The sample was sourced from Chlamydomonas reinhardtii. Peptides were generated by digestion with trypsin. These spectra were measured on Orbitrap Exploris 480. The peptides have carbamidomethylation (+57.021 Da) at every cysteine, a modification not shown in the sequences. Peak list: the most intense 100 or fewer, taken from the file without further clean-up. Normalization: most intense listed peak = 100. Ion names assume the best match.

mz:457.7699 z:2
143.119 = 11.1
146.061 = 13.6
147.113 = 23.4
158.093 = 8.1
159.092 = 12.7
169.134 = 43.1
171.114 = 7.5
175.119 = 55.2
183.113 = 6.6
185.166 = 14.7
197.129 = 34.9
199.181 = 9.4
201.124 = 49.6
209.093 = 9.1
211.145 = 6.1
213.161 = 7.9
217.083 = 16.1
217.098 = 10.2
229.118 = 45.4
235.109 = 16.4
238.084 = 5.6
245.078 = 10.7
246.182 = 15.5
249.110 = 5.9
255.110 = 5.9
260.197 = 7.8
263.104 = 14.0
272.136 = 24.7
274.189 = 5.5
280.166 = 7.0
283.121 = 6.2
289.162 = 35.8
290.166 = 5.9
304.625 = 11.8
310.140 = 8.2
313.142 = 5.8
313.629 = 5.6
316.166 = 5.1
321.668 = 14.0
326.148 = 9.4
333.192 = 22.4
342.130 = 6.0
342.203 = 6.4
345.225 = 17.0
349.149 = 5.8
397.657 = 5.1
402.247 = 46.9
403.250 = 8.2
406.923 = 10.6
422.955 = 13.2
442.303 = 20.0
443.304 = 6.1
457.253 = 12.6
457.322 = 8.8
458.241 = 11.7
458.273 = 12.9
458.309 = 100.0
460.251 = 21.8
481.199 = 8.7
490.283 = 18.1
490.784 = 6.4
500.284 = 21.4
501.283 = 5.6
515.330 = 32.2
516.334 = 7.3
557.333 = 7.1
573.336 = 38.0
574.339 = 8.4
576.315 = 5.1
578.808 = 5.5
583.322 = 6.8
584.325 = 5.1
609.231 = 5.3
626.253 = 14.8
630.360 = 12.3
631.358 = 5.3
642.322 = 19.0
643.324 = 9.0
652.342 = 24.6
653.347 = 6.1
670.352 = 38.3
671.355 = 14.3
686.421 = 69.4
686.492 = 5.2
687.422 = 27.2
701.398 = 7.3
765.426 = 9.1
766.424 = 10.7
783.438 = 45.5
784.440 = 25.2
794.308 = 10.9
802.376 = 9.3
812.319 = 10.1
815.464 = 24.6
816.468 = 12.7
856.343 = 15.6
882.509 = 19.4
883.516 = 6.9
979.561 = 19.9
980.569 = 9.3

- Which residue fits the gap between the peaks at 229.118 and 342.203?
  Delta = 113.085; match: leucine or isoleucine (L/I) (residue mass 113.084).

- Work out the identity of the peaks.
  175.119  y1 +R
274.189  y2 +V
345.225  y3 +A
460.251  y4 +D
573.336  y5 +L
686.421  y6 +L
815.464  y7 +E
229.118  b2 +VE
342.203  b3 +L
158.093  y1-NH3
201.124  a2
574.339  y5 isotope
687.422  y6 isotope
816.468  y7 isotope

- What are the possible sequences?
  1. VELLDAVR - confident, 99%

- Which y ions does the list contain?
  y1, y2, y3, y4, y5, y6 and y7.

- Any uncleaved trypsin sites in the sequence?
  Zero missed sites.